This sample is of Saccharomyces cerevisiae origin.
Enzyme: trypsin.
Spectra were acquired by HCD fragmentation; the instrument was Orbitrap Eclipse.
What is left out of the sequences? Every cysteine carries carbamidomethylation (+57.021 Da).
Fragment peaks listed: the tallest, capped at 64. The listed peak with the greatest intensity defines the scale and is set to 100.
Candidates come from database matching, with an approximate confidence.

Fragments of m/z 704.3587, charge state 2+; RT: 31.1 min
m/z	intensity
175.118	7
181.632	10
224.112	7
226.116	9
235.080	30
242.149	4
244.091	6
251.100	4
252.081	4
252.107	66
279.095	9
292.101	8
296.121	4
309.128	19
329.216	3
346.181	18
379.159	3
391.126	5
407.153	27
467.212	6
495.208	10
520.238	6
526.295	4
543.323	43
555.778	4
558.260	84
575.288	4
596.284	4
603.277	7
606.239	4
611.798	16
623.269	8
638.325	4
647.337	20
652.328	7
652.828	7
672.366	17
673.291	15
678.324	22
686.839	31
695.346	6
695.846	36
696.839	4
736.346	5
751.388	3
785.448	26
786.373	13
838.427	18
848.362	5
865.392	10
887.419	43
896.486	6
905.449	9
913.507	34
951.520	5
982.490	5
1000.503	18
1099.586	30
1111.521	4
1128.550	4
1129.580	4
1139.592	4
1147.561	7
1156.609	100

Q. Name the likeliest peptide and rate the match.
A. NHGWQLEPALSR
Assignment confidence: 0.99
Runners-up: -

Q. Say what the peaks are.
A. 175.118 is y1+; 224.112 is a2+; 235.080 is b2-NH3+; 242.149 is internal-QL; 252.107 is b2+; 292.101 is b3-NH3+; 309.128 is b3+; 467.212 is a4+; 495.208 is b4+; 526.295 is y5-NH3+; 543.323 is y5+; 606.239 is b5-NH3+; 623.269 is b5+; 638.325 is y11-H2O++; 647.337 is y11++; 672.366 is y6+; 695.346 is precursor-H2O++; 695.846 is precursor-NH3++; 736.346 is b6+; 785.448 is y7+; 848.362 is b7-NH3+; 865.392 is b7+; 896.486 is y8-NH3+; 913.507 is y8+; 1099.586 is y9+; 1128.550 is b10-H2O+; 1139.592 is y10-NH3+; 1156.609 is y10+

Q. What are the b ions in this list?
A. b2, b3, b4, b5, b6 and b7.

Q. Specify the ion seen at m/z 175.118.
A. The peak at m/z 175.118 is y1+: the last residue (R), charge 1+.